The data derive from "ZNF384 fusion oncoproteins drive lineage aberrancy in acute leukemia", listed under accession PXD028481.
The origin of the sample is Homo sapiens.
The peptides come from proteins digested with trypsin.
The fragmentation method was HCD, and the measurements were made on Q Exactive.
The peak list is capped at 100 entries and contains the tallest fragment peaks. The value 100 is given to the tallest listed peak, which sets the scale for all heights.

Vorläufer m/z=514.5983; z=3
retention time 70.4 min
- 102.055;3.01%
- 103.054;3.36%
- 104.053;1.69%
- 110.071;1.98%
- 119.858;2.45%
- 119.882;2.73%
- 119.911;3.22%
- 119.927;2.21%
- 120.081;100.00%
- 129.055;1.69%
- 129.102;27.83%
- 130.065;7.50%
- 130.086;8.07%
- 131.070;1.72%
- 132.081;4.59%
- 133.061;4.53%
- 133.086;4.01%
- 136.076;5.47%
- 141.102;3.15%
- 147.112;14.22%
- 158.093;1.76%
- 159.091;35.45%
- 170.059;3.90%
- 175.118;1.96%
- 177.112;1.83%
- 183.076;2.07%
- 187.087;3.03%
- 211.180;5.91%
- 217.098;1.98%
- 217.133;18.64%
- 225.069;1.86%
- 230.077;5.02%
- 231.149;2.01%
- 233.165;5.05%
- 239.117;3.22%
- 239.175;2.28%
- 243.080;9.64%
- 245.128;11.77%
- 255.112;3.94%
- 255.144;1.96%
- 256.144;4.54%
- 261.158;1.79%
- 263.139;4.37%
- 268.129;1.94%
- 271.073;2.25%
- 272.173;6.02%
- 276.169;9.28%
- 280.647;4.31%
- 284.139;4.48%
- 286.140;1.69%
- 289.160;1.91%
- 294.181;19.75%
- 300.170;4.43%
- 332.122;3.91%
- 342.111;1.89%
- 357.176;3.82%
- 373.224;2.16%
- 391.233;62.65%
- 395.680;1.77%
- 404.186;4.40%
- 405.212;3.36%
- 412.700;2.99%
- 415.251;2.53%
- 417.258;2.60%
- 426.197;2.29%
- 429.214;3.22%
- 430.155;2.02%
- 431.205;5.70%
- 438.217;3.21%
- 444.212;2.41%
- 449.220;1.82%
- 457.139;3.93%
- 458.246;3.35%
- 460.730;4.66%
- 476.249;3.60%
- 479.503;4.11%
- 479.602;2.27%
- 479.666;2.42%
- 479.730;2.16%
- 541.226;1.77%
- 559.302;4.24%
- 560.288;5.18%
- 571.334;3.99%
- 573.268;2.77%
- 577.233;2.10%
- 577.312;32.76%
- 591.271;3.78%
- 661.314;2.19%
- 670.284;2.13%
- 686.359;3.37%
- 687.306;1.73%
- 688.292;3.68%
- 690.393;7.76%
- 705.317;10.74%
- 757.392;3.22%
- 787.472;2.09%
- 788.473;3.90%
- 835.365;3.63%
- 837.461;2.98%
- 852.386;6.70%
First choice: FKEAN[Deamidated]NFLWPFK
Match confidence: 90%
Other candidates: FKEANN[Deamidated]FLWPFK - 10%
Mods: deamidation on N5
Molecular formula: C77H104N16O18
Precursor error: +1.0 ppm
Share of listed intensity explained: 70%
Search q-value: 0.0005
Protein match: Large ribosomal subunit protein uL30 (RPL7, P18124)
Residues: 201-212
Stretches of unproven order: F1-K2
Peaks accounted for for the leading candidate:
* 120.081 = imm(F)
* 391.233 = y3
* 159.091 = imm(W)
* 577.312 = y4
* 129.102 = y1-H2O
* 294.181 = y2
* 217.133 = int. PF-CO
* 147.112 = y1
* 245.128 = int. PF
* 705.317 = b6
* 276.169 = b2
* 130.086 = y1-NH3
* 690.393 = y5
* 852.386 = b7
* 272.173 = int. LW-CO
* 431.205 = int. WPF
* 560.288 = y4-NH3
* 233.165 = int. FL-CO
* 230.077 = int. N[Deamidated]N
* 256.144 = int. WP-CO
* 284.139 = int. WP
* 300.170 = int. LW
* 280.647 = y4-NH3 2+
* 559.302 = y4-H2O
* 591.271 = b5
* 688.292 = b6-NH3
* 835.365 = b7-NH3
* 476.249 = b4
* 405.212 = b3
* 102.055 = imm(E)
* 837.461 = y6
* 573.268 = b5-H2O
* 373.224 = y3-H2O
* 430.155 = int. EAN[Deamidated]N
* 289.160 = y4 2+
* 261.158 = int. FL
* 687.306 = b6-H2O